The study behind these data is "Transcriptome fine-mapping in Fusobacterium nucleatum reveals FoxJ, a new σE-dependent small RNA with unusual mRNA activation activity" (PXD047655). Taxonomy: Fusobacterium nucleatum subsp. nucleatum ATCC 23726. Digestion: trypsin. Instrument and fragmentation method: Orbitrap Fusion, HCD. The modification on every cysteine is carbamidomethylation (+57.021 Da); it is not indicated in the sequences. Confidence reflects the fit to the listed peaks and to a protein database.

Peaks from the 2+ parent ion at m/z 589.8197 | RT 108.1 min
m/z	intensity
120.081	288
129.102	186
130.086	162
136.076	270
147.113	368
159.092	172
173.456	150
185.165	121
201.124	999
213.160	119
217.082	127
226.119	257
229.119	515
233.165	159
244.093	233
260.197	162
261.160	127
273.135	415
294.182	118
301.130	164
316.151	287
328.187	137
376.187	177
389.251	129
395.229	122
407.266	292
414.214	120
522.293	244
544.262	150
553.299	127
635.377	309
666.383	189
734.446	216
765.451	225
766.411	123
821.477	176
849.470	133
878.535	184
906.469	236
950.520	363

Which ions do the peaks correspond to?
mz,ion
147.113,y1 +K
260.197,y2 +L
407.266,y3 +F
522.293,y4 +D
635.377,y5 +L
734.446,y6 +V
849.470,y7 +D
950.520,y8 +T
229.119,b2 +VE
544.262,b5 +TDV
129.102,y1-H2O
130.086,y1-NH3
201.124,a2
185.165,int. VL-CO
213.160,int. VL
217.082,int. TD
233.165,int. FL-CO
261.160,int. FL
316.151,int. TDV
328.187,int. DVL
376.187,int. LDF
120.081,imm(F)

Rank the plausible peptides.
1) VETDVLDFLK: 0.99

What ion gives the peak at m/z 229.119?
The signal at m/z 229.119 corresponds to b2, namely the first 2 residues (VE), charge 1+.

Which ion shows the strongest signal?
m/z 201.124 is identified as a2, representing the first 2 residues (VE), charge 1+, minus CO.

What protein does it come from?
Glycine--tRNA ligase beta subunit (glyS, Q8RH44), residues 520 to 529.

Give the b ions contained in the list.
b2 and b5.